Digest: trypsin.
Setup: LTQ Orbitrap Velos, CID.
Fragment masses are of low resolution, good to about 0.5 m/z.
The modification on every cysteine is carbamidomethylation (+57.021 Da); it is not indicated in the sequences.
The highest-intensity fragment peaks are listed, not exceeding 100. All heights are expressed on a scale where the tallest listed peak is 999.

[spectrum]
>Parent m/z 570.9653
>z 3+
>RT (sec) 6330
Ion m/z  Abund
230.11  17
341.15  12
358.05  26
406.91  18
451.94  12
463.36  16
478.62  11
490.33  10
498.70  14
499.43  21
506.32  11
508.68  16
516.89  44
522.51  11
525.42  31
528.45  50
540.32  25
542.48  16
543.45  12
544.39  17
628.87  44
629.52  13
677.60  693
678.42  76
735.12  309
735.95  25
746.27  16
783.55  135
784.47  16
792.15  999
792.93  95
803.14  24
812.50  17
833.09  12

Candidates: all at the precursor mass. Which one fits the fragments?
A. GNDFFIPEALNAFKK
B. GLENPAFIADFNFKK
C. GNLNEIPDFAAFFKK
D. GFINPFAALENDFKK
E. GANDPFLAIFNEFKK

E

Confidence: near certain
Fragment ions:
358.05  b4
528.45  y13+++
628.87  y10++
677.60  y11++
735.12  y12++
792.15  y13++